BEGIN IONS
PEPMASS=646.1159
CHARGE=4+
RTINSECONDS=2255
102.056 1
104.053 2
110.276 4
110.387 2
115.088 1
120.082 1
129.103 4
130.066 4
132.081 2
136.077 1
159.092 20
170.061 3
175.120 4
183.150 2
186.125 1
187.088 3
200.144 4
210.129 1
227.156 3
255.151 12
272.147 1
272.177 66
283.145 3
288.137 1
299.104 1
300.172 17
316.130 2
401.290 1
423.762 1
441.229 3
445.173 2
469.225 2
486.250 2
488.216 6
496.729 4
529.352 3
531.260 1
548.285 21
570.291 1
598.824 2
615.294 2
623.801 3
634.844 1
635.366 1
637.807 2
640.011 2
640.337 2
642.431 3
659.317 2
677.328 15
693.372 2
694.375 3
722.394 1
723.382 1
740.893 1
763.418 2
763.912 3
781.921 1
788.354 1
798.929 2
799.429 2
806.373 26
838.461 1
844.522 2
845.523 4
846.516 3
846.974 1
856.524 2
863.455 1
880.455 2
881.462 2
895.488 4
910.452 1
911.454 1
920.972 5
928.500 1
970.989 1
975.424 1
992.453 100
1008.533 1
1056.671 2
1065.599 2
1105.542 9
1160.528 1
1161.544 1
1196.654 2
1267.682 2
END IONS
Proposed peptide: AATKSGPLGEFRPVNAEDVLQILR (0.90)
PTMs: none
Molecular formula: C114H189N33O35
Matched intensity: 8%
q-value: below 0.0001
Taxon: Acididesulfobacillus acetoxydans
Matched peaks: 102.056 (Imm-E); 115.088 (a2); 120.082 (Imm-F); 175.120 (y1); 401.290 (y3); 529.352 (y4); 635.366 (y11 2+); 642.431 (y5); 763.418 (b15 2+); 763.912 (b15 2+ M+1); 798.929 (b16 2+); 799.429 (b16 2+ M+1); 856.524 (y7); 863.455 (b17 2+); 920.972 (b18 2+); 928.500 (y16 2+)
Likely co-fragmented peptide: WIWEEPFER (2+, m/z 646.31): 300.172 (b2); 486.250 (b3); 548.285 (y4); 615.294 (b4); 677.328 (y5); 806.373 (y6); 992.453 (y7); 1105.542 (y8)

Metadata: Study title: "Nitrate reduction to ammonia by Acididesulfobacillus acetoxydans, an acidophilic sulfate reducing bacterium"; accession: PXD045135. In terms of species, the sample is from Acididesulfobacillus acetoxydans. Conditions of this sample: strain: DSM 29876; material: cells; medium: anoxic basal medium with glycerol and yeast extract; time: mid-exponential phase; treatment: sulfate as electron acceptor (20 mM sulfate). Digestion of the proteins employed trypsin. The measurements used Orbitrap Exploris 480 as the mass spectrometer and HCD for fragmentation.